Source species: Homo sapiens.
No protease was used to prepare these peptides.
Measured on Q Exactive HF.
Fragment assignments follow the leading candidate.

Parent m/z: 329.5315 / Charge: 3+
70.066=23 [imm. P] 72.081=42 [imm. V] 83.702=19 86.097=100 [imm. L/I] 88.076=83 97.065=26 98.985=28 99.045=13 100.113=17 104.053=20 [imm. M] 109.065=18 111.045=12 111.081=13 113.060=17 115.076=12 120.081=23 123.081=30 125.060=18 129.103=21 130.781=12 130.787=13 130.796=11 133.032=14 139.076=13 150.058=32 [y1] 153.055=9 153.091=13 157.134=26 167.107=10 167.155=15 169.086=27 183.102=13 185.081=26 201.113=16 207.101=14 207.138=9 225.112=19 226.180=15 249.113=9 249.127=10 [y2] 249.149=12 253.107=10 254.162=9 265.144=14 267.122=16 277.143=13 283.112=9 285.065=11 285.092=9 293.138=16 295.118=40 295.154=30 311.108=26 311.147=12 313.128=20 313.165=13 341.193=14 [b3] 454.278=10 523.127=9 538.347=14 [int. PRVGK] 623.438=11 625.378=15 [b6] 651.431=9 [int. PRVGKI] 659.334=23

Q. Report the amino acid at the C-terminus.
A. Methionine, M.

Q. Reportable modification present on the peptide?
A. Negative.

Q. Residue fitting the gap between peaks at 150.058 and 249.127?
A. Spacing 99.069 -> valine (V), residue mass 99.068.

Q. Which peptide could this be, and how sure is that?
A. SPRVGKIVM, probability 0.99

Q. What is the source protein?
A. Aldehyde dehydrogenase family 3 member B1 (ALDH3B1, P43353), residues 189 to 197; number of other genes with the same peptide: 1.

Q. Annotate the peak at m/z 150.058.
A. That peak, m/z 150.058, is y1: the last residue (M), charge 1+.

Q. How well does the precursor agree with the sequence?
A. theoretical_mz=329.5320; error=-1.6 ppm.

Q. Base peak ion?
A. The peak at m/z 86.097 comes from imm. L/I, that is, the immonium ion of leucine or isoleucine.